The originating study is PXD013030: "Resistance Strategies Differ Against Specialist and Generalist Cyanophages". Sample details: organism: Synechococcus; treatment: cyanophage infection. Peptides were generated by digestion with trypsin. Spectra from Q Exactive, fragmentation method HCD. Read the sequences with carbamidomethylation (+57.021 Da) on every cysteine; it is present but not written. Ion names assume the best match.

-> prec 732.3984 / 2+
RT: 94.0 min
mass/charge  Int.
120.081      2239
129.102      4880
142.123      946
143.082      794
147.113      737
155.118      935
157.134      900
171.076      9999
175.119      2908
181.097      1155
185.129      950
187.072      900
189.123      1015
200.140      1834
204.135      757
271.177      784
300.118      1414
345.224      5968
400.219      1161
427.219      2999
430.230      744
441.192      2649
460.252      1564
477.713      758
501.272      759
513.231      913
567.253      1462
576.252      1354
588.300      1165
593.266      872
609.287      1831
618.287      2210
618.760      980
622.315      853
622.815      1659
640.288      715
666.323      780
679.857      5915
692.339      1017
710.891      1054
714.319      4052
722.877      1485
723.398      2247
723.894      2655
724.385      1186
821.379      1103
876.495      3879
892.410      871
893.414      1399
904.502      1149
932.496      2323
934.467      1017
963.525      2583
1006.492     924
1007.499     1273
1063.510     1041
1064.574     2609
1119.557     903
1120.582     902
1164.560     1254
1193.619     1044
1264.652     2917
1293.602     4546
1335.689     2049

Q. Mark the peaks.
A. 175.12 (y1 +R); 876.50 (y7); 963.53 (y8 +S); 1064.57 (y9 +T); 1193.62 (y10 +E); 1264.65 (y11 +A); 1335.69 (y12 +A); 200.14 (b2 +KA); 271.18 (b3 +A); 400.22 (b4 +E); 501.27 (b5 +T); 588.30 (b6 +S); 723.40 (prec-18^2); 723.89 (prec-18^2 M+1)

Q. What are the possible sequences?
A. KAAETSPVQLTYR - 99%

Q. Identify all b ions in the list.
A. b2, b3, b4, b5 and b6.

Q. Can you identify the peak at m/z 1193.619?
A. For m/z 1193.619, the assignment is y10: the last 10 residues (ETSPVQLTYR), charge 1+.

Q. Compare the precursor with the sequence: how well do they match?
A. The calculated value is m/z 732.3963, and the resulting error is +2.9 ppm.